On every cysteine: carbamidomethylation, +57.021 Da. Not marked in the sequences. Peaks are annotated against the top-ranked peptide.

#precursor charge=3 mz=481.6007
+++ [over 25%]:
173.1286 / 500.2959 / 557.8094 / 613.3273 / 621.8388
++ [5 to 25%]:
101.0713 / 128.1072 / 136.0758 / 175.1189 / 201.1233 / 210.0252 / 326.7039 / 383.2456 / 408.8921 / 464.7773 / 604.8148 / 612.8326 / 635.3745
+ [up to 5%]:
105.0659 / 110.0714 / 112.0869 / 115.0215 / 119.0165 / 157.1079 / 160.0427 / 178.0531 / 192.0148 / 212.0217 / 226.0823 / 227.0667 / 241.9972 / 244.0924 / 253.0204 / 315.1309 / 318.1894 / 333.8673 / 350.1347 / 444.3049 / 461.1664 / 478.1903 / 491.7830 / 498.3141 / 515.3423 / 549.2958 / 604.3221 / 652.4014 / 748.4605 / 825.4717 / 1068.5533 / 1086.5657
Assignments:
175.1189 → y1 +R
444.3049 → y3 +IR
515.3423 → y4 +A
652.4014 → y5 +H
326.7039 → y5^2+
383.2456 → y6^2+ +I
464.7773 → y7^2+ +Y
500.2959 → y8^2+ +A
557.8094 → y9^2+ +D
621.8388 → y10^2+ +Q
201.1233 → b2 +SI
157.1079 → y1-H2O
498.3141 → y4-NH3
635.3745 → y5-NH3
318.1894 → y5-NH3^2+
748.4605 → y6-NH3
491.7830 → y8-NH3^2+
549.2958 → y9-NH3^2+
612.8326 → y10-H2O^2+
613.3273 → y10-NH3^2+
173.1286 → a2
244.0924 → int QD
315.1309 → int QDA
350.1347 → int DAY
478.1903 → int QDAY
101.0713 → Q immonium
110.0714 → H immonium
112.0869 → R-NH3 immonium
136.0758 → Y immonium
Proposed peptide: SIQDAYIHAIRR, firm
Mods: none | Molecular formula: C63H103N21O18 | Calculated monoisotopic mass: 1441.7790 Da | Precursor mass error: +0.9 ppm | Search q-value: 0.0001 | Observed mass: 1441.780 Da | Order taken from the database: S1-I2, I10-R11

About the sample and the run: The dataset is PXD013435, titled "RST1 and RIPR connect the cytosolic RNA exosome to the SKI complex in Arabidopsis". The analysed material came from Arabidopsis thaliana. Experimental condition: strain: Col-0; material: flower buds. enzyme=trypsin. Instrument for these spectra: Q Exactive.